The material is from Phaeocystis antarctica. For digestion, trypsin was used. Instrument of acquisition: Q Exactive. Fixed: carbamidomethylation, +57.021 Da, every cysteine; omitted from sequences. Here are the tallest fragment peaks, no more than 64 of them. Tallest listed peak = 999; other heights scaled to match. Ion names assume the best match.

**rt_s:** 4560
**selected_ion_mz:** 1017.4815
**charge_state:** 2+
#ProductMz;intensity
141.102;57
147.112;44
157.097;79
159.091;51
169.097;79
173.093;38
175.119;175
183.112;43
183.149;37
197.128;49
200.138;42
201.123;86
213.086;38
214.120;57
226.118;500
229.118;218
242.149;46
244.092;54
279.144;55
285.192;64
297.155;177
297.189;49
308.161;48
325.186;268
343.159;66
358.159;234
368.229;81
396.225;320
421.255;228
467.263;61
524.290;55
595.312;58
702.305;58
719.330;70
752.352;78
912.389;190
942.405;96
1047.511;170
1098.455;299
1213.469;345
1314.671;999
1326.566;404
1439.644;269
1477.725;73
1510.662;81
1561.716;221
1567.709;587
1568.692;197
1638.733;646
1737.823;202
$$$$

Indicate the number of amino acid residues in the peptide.
Its length is 19 residues.

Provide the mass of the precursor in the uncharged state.
2032.948 Da, where the mass equals 2 times (m/z − 1.00728).

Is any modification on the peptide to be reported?
The answer is no.

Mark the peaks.
m/z 175.12: y1
m/z 421.26: y3
m/z 752.35: y6
m/z 912.39: y7
m/z 1098.46: y9
m/z 1213.47: y10
m/z 1326.57: y11
m/z 1439.64: y12
m/z 1510.66: y13
m/z 1567.71: y14
m/z 1638.73: y15
m/z 1737.82: y16
m/z 169.10: b2
m/z 297.16: b3
m/z 396.23: b4
m/z 467.26: b5
m/z 524.29: b6
m/z 595.31: b7
m/z 279.14: b3-H2O
m/z 141.10: a2
m/z 368.23: a4
m/z 201.12: internal LD-CO
m/z 226.12: internal PQ
m/z 229.12: internal LD
m/z 242.15: internal GAL
m/z 325.19: internal PQV

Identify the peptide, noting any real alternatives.
APQVAGALLDADCSEDFVR (prob. 99%)